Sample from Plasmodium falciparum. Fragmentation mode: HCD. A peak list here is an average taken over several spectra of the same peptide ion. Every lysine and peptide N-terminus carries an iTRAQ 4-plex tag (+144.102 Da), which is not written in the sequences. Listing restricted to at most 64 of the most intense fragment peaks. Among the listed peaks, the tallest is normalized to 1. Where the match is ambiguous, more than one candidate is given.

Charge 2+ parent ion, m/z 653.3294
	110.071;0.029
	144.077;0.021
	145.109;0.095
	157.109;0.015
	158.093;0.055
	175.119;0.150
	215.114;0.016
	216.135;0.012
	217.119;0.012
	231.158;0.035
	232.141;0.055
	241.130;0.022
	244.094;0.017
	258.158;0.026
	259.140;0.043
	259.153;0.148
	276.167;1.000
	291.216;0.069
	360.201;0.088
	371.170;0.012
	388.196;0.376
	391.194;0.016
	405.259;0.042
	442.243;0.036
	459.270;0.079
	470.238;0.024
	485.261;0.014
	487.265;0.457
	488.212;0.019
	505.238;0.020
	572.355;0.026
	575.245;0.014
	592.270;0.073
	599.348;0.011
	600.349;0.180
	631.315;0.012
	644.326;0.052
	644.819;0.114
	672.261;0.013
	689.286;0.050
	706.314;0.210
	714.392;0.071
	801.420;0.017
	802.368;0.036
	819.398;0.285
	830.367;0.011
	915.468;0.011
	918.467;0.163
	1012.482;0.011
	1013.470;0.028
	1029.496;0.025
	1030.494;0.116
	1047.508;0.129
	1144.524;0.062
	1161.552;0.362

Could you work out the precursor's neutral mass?
First m/z − 1.00728, then × 2: 1304.644 Da.

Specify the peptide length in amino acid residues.
The peptide is 10 residues long.

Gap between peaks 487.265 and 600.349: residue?
The step is 113.084; leucine or isoleucine (L/I) has residue mass 113.084 and matches it.

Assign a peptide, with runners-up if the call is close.
NEVINSNDTR
Estimated confidence: confident

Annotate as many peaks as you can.
whole tag (145.109), y1-H2O (157.109), y1-NH3 (158.093), y1 (175.119), a1 (231.158), y2-H2O (258.158), y2-NH3 (259.140), b1 (259.153), y2 (276.167), a2 (360.201), b2-NH3 (371.170), b2 (388.196), y3 (391.194), a3 (459.270), b3-NH3 (470.238), b3 (487.265), y4-NH3 (488.212), y4 (505.238), a4 (572.355), y5-NH3 (575.245), y5 (592.270), b4 (600.349), precursor-H2O++ (644.326), precursor-NH3++ (644.819), y6-NH3 (689.286), y6 (706.314), b5 (714.392), b6 (801.420), y7-NH3 (802.368), y7 (819.398), b7 (915.468), y8 (918.467), b8-H2O (1012.482), b8-NH3 (1013.470), y9-H2O (1029.496), b8 (1030.494), y9 (1047.508)

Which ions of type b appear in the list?
b1, b2, b3, b4, b5, b6, b7 and b8.

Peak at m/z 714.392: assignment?
That's b5 at m/z 714.392, in other words the first 5 residues (NEVIN), charge 1+.

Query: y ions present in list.
y1, y2, y3, y4, y5, y6, y7, y8 and y9.